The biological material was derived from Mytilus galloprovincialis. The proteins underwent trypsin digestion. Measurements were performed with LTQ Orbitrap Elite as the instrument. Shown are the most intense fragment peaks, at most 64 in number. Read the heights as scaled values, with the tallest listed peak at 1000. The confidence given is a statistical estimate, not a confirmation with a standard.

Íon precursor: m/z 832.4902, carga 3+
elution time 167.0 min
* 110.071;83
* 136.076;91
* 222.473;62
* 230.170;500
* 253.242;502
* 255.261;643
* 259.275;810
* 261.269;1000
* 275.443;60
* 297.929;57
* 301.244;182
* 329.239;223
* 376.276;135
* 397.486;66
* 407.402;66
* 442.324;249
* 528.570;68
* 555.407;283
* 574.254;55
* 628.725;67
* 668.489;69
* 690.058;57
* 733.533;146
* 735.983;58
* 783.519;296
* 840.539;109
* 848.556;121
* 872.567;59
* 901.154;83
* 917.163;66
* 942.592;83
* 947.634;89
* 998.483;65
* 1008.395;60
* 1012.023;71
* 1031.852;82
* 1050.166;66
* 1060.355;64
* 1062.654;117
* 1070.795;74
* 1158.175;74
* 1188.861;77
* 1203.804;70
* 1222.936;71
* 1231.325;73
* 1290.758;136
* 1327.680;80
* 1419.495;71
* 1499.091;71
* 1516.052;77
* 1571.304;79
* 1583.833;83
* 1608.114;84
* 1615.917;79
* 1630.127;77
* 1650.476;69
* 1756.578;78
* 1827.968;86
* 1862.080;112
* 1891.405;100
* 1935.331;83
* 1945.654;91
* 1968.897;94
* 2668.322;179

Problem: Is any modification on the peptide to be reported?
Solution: Yes, it bears a TMT 6/10/11-plex tag on the N-terminus, a TMT 6/10/11-plex tag on K15 and a TMT 6/10/11-plex tag on K16.

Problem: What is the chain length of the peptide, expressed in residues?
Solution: 16 amino acid residues.

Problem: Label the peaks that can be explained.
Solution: 376.276: y1; 733.533: y2; 848.556: y3; 947.634: y4; 1062.654: y5; 1290.758: y7; 1827.968: y12; 329.239: b1; 442.324: b2; 555.407: b3; 668.489: b4; 783.519: b5; 840.539: b6; 301.244: a1; 136.076: imm(Y); 230.170: whole tag

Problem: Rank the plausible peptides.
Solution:
- [+229.1629]-VLLLDGTTYDIDVDK[+229.1629]K[+229.1629] - 0.99

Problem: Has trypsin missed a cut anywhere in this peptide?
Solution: The number of missed sites is 1: after K15.